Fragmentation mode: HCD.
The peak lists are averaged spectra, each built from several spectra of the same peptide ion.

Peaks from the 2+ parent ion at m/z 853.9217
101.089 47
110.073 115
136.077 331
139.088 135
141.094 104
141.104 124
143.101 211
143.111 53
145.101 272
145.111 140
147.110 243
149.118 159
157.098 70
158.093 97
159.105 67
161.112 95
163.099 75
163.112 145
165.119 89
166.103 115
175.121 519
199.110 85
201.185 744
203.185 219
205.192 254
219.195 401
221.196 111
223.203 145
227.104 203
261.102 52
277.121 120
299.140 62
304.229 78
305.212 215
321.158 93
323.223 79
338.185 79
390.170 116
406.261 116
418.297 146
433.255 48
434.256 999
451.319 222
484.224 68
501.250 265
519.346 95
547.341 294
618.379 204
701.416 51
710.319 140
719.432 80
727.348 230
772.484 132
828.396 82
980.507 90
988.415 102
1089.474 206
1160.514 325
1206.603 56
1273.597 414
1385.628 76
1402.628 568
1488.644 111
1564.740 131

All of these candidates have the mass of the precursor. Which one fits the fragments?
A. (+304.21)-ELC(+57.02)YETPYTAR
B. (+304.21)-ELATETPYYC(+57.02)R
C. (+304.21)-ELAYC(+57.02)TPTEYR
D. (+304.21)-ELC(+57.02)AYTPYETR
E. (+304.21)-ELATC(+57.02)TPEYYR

Candidate E. Counting the matched b and y ions gives 5 for A, 9 for B, 8 for C, 5 for D and 15 for E.

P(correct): 99%
Fragment assignments: 136.077 = Imm-Y | 158.093 = y1-NH3+ | 175.121 = y1+ | 199.110 = internal-TP | 227.104 = internal-PE | 305.212 = intact tag | 321.158 = y2-NH3+ | 338.185 = y2+ | 390.170 = internal-PEY | 406.261 = a1+ | 434.256 = b1+ | 484.224 = y3-NH3+ | 501.250 = y3+ | 519.346 = a2+ | 547.341 = b2+ | 618.379 = b3+ | 701.416 = b4-H2O+ | 710.319 = y5-NH3+ | 719.432 = b4+ | 727.348 = y5+ | 828.396 = y6+ | 980.507 = b6+ | 988.415 = y7+ | 1089.474 = y8+ | 1160.514 = y9+ | 1206.603 = b8+ | 1273.597 = y10+